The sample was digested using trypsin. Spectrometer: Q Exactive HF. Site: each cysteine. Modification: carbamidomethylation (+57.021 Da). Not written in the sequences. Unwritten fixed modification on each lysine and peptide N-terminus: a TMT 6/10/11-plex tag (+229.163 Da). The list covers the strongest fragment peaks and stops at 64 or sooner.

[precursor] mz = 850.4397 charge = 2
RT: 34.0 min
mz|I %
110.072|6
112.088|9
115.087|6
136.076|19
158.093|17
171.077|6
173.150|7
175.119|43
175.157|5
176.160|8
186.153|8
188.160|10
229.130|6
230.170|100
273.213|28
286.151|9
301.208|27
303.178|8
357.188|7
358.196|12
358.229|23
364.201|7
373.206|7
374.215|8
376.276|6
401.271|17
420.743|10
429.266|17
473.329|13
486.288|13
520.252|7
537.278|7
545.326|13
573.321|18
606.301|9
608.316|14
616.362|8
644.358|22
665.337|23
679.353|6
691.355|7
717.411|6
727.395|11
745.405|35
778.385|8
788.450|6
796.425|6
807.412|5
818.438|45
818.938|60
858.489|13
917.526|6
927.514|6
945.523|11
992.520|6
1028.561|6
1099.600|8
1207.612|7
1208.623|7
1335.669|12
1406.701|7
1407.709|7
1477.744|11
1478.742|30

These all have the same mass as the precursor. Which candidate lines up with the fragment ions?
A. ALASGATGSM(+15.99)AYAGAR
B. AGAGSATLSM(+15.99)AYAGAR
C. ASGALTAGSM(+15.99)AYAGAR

Option B: AGAGSATLSM(+15.99)AYAGAR. Matches among the b and y ions: 8 for A, 14 for B and 8 for C.

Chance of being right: 0.99
Assignments: tag ion (230.17), precursor-CH4SO^2 iso1 (818.94), precursor-CH4SO^2 (818.44), y1 (175.12), b7 (745.41), a1 (273.21), b1 (301.21), b2 (358.23), b6 (644.36), immonium Y (136.08), b5 (573.32), a3 (401.27), b3 (429.27), y1-NH3 (158.09), y6 (608.32), a5 (545.33), b4 (486.29), b8 (858.49), y15-CH4SO (1335.67), b7-H2O (727.40), b9 (945.52), immonium R-NH3 (112.09), y3-NH3 (286.15), y8-CH4SO (778.39), y3 (303.18), y4 (374.22), a6 (616.36), b11-CH4SO (1099.60), y13-CH4SO iso1 (1208.62), y5 (537.28), y5-NH3 (520.25), y4-NH3 (357.19), internal-SATL (373.21), y13-CH4SO (1207.61), y7-CH4SO (691.36), a7 (717.41), b9-H2O (927.51), b10-CH4SO (1028.56), a9 (917.53), y2-NH3 (229.13), y10-CH4SO (992.52)